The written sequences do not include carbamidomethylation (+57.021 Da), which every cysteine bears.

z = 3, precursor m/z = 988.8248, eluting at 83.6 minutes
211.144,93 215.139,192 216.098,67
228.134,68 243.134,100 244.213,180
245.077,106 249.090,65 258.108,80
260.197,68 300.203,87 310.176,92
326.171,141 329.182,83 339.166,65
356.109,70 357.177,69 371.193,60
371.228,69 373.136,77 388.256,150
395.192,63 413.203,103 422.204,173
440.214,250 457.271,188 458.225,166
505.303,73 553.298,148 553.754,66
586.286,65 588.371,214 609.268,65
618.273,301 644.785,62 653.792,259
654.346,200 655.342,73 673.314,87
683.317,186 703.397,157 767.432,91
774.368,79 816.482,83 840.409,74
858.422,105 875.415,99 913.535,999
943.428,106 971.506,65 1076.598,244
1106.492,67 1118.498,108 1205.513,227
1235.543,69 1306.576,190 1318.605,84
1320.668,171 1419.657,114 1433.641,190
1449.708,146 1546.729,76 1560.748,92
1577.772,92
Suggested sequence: EINTITGELTESVQEDEYPLDSIQIK
Estimated probability: 99%
Molecular formula: C128H206N30O50
Calculated monoisotopic mass: 2963.4499 Da
Matched intensity: 58%
Bonds covered: 15 of 25
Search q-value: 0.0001
From protein: Coatomer subunit gamma (EHI_012500, A0A8U0WP21)
Protein positions: 708-733
Neutral mass: 2963.453 Da
Residues the ladder does not order: E1-I2, I5-E8, T10-V13, D16-E17, S22-I23, I25-K26
Matched peaks:
ion	m/z
y2 +IK	260.197
y3 +Q	388.256
y5 +SI	588.371
y6 +D	703.397
y7 +L	816.482
y8 +P	913.535
y8^2	457.271
y9 +Y	1076.598
y11 +DE	1320.668
y12 +E	1449.708
y13 +Q	1577.772
b2 +EI	243.134
b3 +N	357.177
b4 +T	458.225
b8	858.422
b9 +L	971.506
y3-17	371.228
y13-17	1560.748
b3-18	339.166
b4-18	440.214
b5-18	553.298
b6-18	654.346
b8-18	840.409
a2	215.139
a3	329.182
PL internal	211.144
NT internal	216.098
IN internal	228.134
ED internal	245.077
QE internal	258.108
PLD internal	326.171
QED internal	373.136
PLDS internal	413.203

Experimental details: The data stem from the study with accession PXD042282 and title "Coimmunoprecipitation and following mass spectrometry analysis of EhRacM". The sample analysed here came from Entamoeba histolytica HM-1:IMSS. Conditions of this sample: strain: HM-1:IMSS; material: trophozoites; genotype: empty vector (pEhEx-HA mock); treatment: DSP crosslinking; medium: BIS medium; extract: anti-HA co-immunoprecipitation eluate. Digestion enzyme: trypsin. The instrument used was Orbitrap Fusion Lumos.